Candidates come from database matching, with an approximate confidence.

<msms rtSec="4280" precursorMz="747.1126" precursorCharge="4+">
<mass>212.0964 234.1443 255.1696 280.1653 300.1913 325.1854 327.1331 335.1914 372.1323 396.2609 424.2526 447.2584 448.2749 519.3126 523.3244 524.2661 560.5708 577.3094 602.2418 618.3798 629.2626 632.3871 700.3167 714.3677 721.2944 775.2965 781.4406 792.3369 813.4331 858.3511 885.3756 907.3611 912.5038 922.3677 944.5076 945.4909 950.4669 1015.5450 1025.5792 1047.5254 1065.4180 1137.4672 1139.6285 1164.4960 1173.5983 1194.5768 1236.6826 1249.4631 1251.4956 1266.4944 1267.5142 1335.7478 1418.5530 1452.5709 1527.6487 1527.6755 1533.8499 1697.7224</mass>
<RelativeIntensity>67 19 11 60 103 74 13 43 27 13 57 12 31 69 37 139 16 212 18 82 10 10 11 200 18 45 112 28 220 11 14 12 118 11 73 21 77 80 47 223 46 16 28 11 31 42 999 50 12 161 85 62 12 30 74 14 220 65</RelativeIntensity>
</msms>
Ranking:
#1 NSSADYHFSQEWPTVPNLVVHPAFSR (near certain, 99%)
Elemental formula: C136H193N37O40; Calculated mass: 2984.4206 Da; Precursor error: +0.2 ppm; Protein: Uncharacterized protein (SMACR_04784, A0A8S9A434); Species: Sordaria macrospora; Neutral mass: 2984.421 Da
Matched peaks:
* 325.1854 = internal PNL
* 424.2526 = internal VPNL
* 523.3244 = internal PNLVV
* 577.3094 = y5
* 714.3677 = y6
* 775.2965 = b7
* 813.4331 = y7
* 912.5038 = y8
* 922.3677 = b8
* 1025.5792 = y9
* 1137.4672 = b10
* 1139.6285 = y10
* 1236.6826 = y11
* 1249.4631 = b11-NH3
* 1266.4944 = b11
* 1335.7478 = y12
* 1452.5709 = b12
* 1533.8499 = y14
Likely also present: ALPNC(cam)MVWRPADGNETSAAYYVALTSK (4+, m/z 747.11): y2 234.1443, y3 335.1914, y4 448.2749, y5 519.3126, y6 618.3798, y7 781.4406, y8 944.5076, y9 1015.5450

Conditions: Taxon: Sordaria macrospora. Sample details: strain: R19027 (wild type); genotype: wild type; genome: PRJNA391581; material: mycelium; time: 7 days; medium: BMM liquid medium; method: trypsin digestion, pH 8. Enzymatic digestion was performed using trypsin.